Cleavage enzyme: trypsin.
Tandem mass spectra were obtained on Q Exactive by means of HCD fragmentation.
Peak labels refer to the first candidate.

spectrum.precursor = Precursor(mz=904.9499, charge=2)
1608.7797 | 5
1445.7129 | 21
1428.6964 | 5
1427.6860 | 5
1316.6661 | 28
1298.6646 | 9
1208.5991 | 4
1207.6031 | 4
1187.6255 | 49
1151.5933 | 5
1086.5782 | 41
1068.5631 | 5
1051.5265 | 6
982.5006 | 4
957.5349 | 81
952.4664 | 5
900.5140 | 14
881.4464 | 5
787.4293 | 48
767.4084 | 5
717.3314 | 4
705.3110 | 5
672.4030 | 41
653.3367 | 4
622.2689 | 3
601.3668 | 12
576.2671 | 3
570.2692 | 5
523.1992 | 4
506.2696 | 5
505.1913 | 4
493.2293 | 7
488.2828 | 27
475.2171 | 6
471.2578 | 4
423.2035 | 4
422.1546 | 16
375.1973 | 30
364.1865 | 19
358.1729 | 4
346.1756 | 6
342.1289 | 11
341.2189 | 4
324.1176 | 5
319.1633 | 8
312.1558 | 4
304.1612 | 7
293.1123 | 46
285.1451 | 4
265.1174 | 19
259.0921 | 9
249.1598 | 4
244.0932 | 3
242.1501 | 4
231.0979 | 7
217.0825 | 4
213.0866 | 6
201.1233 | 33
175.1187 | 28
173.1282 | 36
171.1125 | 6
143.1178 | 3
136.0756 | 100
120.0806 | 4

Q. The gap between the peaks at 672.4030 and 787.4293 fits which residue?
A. Observed 115.0263, residue mass 115.0269, matched to aspartate (D).

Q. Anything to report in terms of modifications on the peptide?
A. None to report.

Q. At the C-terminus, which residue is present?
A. Residue: arginine (R).

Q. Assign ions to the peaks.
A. 175.1187 (y1) | 304.1612 (y2) | 375.1973 (y3) | 488.2828 (y4) | 601.3668 (y5) | 672.4030 (y6) | 787.4293 (y7) | 900.5140 (y8) | 957.5349 (y9) | 1086.5782 (y10) | 1187.6255 (y11) | 1316.6661 (y12) | 1445.7129 (y13) | 1608.7797 (y14) | 201.1233 (b2) | 364.1865 (b3) | 493.2293 (b4) | 622.2689 (b5) | 358.1729 (y3-NH3) | 471.2578 (y4-NH3) | 1068.5631 (y10-H2O) | 1298.6646 (y12-H2O) | 1428.6964 (y13-NH3) | 346.1756 (b3-H2O) | 475.2171 (b4-H2O) | 705.3110 (b6-H2O) | 173.1282 (a2) | 143.1178 (int GI-CO) | 171.1125 (int GI) | 213.0866 (int ET-H2O) | 231.0979 (int ET) | 259.0921 (int EE) | 265.1174 (int YE-CO) | 293.1123 (int YE) | 422.1546 (int YEE) | 523.1992 (int YEET) | 136.0756 (imm Y)

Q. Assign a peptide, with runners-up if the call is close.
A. SLYEETEGIDAIIAER
Match confidence: 99%
Other possibilities: none in contention

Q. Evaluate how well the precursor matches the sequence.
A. With a calculated m/z of 904.9493, the error comes to +0.7 ppm.